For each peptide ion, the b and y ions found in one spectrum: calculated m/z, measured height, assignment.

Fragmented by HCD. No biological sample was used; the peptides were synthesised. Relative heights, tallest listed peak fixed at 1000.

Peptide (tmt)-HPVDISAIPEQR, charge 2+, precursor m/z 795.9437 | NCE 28
(175.119 80) [y1]
(303.178 240) [y2]
(367.229 1000) [b1]
(464.282 20) [b2]
(529.273 140) [y4]
(563.350 40) [b3]
(612.833 20) [y11++]
(642.357 20) [y5]
(678.377 270) [b4]
(713.394 20) [y6]
(791.461 50) [b5]
(800.426 60) [y7]
(878.493 20) [b6]
(913.510 300) [y8]
(949.530 70) [b7]
(1028.537 30) [y9]
(1062.615 120) [b8]
(1127.605 20) [y10]
(1224.658 660) [y11]
(1288.710 60) [b10]
(1416.768 10) [b11]

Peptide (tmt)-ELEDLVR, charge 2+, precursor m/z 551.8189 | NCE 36
(175.119 470) [y1]
(274.187 30) [y2]
(359.213 140) [b1]
(387.271 570) [y3]
(472.297 90) [b2]
(502.298 100) [y4]
(601.339 110) [b3]
(631.341 30) [y5]
(716.366 1000) [b4]
(744.425 140) [y6]
(829.450 410) [b5]
(928.519 130) [b6]

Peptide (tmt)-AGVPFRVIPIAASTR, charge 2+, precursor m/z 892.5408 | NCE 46
(175.119 560) [y1]
(276.167 80) [y2]
(301.207 320) [b1]
(358.229 1000) [b2]
(363.199 40) [y3]
(434.236 50) [y4]
(457.297 870) [b3]
(478.798 30) [b7++]
(505.273 60) [y5]
(535.340 60) [b8++]
(554.350 40) [b4]
(583.866 50) [b9++]
(640.408 40) [b10++]
(664.396 30) [y12++]
(675.927 30) [b11++]
(701.418 100) [b5]
(715.410 150) [y7]
(828.494 40) [y8]
(857.519 40) [b6]
(927.562 50) [y9]